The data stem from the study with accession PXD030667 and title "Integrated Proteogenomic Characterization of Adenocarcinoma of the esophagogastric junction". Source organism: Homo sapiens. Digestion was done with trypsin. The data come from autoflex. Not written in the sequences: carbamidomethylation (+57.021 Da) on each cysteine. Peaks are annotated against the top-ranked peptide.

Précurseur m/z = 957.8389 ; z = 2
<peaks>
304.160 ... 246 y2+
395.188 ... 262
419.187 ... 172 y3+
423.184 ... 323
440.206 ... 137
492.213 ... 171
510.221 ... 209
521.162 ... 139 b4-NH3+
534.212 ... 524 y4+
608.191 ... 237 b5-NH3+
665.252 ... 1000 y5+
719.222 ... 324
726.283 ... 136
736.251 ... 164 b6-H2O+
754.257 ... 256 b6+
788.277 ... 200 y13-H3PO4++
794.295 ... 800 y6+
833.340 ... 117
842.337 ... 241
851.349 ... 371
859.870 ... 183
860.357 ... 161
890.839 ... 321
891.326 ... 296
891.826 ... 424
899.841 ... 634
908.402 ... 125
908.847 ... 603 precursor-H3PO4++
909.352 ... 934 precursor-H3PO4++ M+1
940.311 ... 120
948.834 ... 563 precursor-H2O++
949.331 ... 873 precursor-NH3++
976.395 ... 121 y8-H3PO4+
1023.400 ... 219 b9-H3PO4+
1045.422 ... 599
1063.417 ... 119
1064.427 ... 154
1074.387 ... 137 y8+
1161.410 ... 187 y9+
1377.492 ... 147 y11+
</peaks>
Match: QLS[Phospho]ESESS[Phospho]LEMDDER
Conf.: 90%
Next best: QLSES[Phospho]ESS[Phospho]LEMDDER (5%)
Too few site-determining ions to place the modification firmly.
Mods: phosphorylation on S3 and phosphorylation on S8
Chemical formula: C68H113N19O39P2S
Mass error: -0.3 ppm
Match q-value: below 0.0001
Stretches of unproven order: Q1-E4, S5-E6, S8-L9, E14-R15